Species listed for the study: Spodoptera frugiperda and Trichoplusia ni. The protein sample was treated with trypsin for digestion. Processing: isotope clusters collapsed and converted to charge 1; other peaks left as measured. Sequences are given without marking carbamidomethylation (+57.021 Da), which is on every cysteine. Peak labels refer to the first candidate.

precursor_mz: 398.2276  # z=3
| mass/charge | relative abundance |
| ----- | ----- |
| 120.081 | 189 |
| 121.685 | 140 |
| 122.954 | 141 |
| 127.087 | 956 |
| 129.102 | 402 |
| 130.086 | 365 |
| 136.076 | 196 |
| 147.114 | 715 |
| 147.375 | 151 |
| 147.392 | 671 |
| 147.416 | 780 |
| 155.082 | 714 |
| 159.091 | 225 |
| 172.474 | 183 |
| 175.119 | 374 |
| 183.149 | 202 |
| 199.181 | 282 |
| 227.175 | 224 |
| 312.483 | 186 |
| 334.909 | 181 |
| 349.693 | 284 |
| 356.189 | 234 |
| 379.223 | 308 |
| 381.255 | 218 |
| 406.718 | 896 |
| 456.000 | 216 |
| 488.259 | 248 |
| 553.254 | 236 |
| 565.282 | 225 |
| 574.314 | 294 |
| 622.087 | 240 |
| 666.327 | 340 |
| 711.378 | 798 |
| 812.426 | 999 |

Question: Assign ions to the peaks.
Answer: 147.114 (y(1) +K); 574.314 (y(5)); 711.378 (y(6) +H); 356.189 (y(6)²⁺); 812.426 (y(7) +T); 406.718 (y(7)²⁺); 379.223 (y(10)³⁺ +PLL); 155.082 (b(2) +GP); 381.255 (b(4) +LL); 129.102 (y(1)-H2O); 130.086 (y(1)-NH3); 127.087 (a(2)); 199.181 (internal-LL-CO); 227.175 (internal-LL)

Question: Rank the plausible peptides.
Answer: GPLLTHENALK (confident)